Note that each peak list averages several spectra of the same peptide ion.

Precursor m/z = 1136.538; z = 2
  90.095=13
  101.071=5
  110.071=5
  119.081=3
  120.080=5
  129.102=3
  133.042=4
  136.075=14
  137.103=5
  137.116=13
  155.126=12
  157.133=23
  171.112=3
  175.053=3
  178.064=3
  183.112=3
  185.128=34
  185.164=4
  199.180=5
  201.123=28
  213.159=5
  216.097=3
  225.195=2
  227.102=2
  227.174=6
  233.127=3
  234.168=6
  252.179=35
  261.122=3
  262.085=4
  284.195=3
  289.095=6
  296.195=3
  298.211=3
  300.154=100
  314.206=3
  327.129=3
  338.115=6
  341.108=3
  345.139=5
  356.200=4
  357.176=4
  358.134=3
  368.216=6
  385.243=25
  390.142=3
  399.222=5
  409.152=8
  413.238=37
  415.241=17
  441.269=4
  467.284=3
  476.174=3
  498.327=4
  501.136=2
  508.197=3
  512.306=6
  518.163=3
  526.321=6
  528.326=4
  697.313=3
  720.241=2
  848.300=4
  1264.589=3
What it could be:
1. ALDIIVTC(cam)QGGDYTN(deam)EIYPK(deam) | 0.30
2. ALDIIVTC(cam)Q(deam)GGDYTNEIYPK(deam) | 0.30
Same sequence; the site is what is uncertain.
Ions assigned under the best match:
imm(Q) 101.071
imm(C(cam)) 133.042
imm(Y) 136.075
a_2+ 157.133
b_2+ 185.128
internal IVT-H2O 296.195
b_3+ 300.154
internal IVT 314.206
internal QGGD 358.134
a_4+ 385.243
internal TC(cam)Q 390.142
b_4+ 413.238
internal DIIV 441.269
a_5+ 498.327
b_5+ 526.321

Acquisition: Source species: Escherichia coli. Fragmentation | HCD.